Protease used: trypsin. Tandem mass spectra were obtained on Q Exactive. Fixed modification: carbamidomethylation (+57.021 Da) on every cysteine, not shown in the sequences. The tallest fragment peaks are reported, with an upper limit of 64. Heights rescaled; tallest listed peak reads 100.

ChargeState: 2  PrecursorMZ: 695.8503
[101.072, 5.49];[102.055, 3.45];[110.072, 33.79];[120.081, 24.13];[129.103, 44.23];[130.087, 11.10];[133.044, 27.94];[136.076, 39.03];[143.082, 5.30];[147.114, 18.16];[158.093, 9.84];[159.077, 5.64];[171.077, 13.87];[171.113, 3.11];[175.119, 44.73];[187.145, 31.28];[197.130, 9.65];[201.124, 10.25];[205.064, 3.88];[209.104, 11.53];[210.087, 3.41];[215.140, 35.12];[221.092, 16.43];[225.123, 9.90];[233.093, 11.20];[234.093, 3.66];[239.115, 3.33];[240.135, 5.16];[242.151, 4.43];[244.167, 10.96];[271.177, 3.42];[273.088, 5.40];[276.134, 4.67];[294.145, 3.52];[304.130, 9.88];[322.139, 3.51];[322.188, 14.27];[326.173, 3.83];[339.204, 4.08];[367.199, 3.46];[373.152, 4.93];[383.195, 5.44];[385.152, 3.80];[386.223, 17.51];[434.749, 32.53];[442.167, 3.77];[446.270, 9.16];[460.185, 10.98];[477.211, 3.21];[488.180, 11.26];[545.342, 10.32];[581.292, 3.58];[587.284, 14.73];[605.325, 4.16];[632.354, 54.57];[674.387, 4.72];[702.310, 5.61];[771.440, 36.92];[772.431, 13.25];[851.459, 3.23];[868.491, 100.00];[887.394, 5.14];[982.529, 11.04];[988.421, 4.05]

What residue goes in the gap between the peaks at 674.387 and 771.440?
Difference 97.053, in line with proline (P) (residue mass 97.053).

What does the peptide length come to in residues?
Length: 13 residues.

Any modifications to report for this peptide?
No, there is none to report.

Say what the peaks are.
E immonium 102.055 | Y immonium 136.076 | y1-NH3 158.093 | internal GT 159.077 | y1 175.119 | b2 221.092 | y2-NH3 271.177 | a3 294.145 | b3-H2O 304.130 | b3 322.139 | internal PEV 326.173 | y7^2 386.223 | y8^2 434.749 | y4 446.270 | y5 545.342 | internal PPEVSA 581.292 | y12-H2O^2 605.325 | y6 674.387 | y7 771.440 | y8-NH3 851.459 | y8 868.491 | y9 982.529

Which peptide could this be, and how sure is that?
YGTSNPPEVSALR
Reliability: very high

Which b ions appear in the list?
b2 and b3.

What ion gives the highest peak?
m/z 868.491 is labelled y8, which refers to the last 8 residues (PPEVSALR), charge 1+.

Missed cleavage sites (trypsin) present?
Missed cleavages: none.

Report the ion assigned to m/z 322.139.
The peak at m/z 322.139 is b3: the first 3 residues (YGT), charge 1+.